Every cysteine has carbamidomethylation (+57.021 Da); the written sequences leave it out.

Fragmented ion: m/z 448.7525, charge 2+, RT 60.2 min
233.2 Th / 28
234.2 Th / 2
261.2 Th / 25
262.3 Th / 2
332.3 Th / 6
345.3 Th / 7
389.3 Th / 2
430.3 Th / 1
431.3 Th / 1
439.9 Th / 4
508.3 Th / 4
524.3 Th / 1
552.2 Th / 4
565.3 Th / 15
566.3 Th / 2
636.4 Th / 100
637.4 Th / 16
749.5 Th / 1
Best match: FLAGYGIR (0.99)
PTMs: none; Elemental formula: C43H65N11O10; Bonds covered: 4 of 7; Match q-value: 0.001; Source protein: Probable M18 family aminopeptidase 1 (apeA, P0C925); Neutral mass: 895.490 Da; Residues whose order the peaks leave open: F1-L2, G6-R8
Ions assigned: 345.3 y3+ +GIR, 508.3 y4+ +Y, 565.3 y5+ +G, 636.4 y6+ +A, 261.2 b2+ +FL, 332.3 b3+ +A, 389.3 b4+ +G, 552.2 b5+ +Y, 233.2 a2+, 439.9 prec-H2O++, 566.3 y5+ isotope, 637.4 y6+ isotope

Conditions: The sample was prepared from Borreliella burgdorferi. The sample: run type: fraction series; strain: B31-5A4; material: cell lysate; medium: BSK-II medium; extract: glycerol gradient 10-40% fraction; fraction: fraction 5. The proteins underwent trypsin digestion. MS/MS on LTQ Orbitrap Velos, fragmentation by CID. The fragment scans are low resolution (about ±0.5 m/z).